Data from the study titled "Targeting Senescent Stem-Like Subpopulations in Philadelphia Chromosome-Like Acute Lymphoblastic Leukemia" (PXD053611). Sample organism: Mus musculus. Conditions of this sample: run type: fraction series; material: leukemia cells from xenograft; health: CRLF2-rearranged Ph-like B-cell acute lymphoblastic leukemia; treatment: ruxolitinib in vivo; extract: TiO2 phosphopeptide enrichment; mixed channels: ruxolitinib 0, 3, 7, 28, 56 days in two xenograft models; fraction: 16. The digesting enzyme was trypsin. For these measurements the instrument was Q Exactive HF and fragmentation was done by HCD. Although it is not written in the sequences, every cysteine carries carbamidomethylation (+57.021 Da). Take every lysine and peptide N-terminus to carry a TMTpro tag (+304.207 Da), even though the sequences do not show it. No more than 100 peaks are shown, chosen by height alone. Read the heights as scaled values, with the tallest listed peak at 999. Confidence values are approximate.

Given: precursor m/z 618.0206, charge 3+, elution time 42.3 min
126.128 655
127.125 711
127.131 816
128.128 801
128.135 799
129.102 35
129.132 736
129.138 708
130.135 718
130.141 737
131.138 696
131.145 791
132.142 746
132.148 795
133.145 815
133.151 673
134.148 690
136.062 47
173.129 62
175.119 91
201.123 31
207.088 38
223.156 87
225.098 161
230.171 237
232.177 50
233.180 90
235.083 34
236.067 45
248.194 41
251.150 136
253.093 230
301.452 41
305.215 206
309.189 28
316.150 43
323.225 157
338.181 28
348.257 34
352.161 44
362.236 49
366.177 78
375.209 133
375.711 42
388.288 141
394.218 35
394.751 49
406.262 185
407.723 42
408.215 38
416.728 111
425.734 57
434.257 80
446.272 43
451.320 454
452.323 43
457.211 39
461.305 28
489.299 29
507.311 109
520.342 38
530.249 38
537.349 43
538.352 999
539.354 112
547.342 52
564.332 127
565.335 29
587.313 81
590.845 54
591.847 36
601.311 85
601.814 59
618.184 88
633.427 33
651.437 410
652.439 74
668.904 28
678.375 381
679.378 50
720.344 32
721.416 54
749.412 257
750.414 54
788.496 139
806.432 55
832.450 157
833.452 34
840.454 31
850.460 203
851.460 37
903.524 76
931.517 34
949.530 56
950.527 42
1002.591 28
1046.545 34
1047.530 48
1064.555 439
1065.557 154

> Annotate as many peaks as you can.
y1 451.320 | y2 538.352 | y3 651.437 | y4 788.496 | y4²⁺ 394.751 | y5 903.524 | y6 1002.591 | b1 406.262 | b2 507.311 | b3 564.332 | b4 678.375 | b5 749.412 | b6 850.460 | b7 949.530 | b8 1064.555 | b9²⁺ 601.311 | y2-H2O 520.342 | y3-H2O 633.427 | b2-H2O 489.299 | b6-H2O 832.450 | b7-H2O 931.517 | b8-H2O 1046.545 | b8-NH3 1047.530 | a5 721.416 | internal-TV-CO 173.129 | internal-TV 201.123 | internal-HL-CO 223.156 | internal-DH-CO 225.098 | internal-HL 251.150 | internal-DH 253.093 | internal-TVD 316.150 | internal-HLS 338.181 | internal-VDH 352.161 | internal-DHL 366.177 | cleaved tag 305.215 | tag reporter 126.128 | tag reporter 127.125 | tag reporter 127.131 | tag reporter 128.128 | tag reporter 128.135 | tag reporter 129.132 | tag reporter 129.138 | tag reporter 130.135 | tag reporter 130.141 | tag reporter 131.138 | tag reporter 131.145 | tag reporter 132.142 | tag reporter 132.148 | tag reporter 133.145 | tag reporter 133.151 | tag reporter 134.148 | y1+i 452.323 | y2+i 539.354 | b3+i 565.335 | b9²⁺+i 601.814 | y3+i 652.439 | b4+i 679.378 | b5+i 750.414 | b6-H2O+i 833.452 | b6+i 851.460 | b7+i 950.527 | b8+i 1065.557

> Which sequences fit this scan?
TTGNATVDHLSK, near certain, 99%

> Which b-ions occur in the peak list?
b1, b2, b3, b4, b5, b6, b7, b8 and b9.